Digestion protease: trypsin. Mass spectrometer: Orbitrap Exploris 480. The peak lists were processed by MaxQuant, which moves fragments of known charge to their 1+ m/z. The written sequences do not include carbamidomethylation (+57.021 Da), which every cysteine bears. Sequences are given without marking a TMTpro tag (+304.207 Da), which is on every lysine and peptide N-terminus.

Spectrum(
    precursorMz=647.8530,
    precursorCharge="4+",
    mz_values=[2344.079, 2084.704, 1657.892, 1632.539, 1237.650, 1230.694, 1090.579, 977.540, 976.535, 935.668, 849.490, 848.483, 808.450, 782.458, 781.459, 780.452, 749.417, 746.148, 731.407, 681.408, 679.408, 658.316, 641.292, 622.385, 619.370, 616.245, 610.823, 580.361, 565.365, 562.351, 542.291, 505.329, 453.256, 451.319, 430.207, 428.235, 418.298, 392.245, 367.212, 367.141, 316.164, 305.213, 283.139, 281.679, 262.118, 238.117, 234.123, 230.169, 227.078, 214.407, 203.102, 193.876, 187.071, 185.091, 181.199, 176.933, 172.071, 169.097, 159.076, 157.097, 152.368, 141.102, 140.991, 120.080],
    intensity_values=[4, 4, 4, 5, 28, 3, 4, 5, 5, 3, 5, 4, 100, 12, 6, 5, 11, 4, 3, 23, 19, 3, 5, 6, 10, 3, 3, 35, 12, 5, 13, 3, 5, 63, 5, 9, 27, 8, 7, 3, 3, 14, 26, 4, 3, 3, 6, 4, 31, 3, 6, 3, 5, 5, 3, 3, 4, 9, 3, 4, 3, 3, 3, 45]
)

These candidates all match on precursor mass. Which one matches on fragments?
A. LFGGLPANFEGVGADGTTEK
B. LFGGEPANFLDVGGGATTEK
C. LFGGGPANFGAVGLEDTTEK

The answer is B, LFGGEPANFLDVGGGATTEK. Matched b and y ions by option: 8 for A, 12 for B and 8 for C.

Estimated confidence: 99%
Ions assigned:
451.319,y1
580.361,y2
681.408,y3
782.458,y4
418.298,b1
565.365,b2
622.385,b3
679.408,b4
808.450,b5
976.535,b7
1090.579,b8
1237.650,b9
562.351,y2-18
281.679,y2-18^2+
610.823,y10-18^2+
780.452,a5
141.102,int. PA-28
157.097,int. VG
159.076,int. GE-28
169.097,int. PA
172.071,int. GGG
185.091,int. TT-18
187.071,int. GE
203.102,int. TT
234.123,int. NF-28
262.118,int. NF
283.139,int. PAN
430.207,int. PANF
658.316,int. PANFLD
120.080,Imm-F
305.213,whole tag
977.540,b7 13C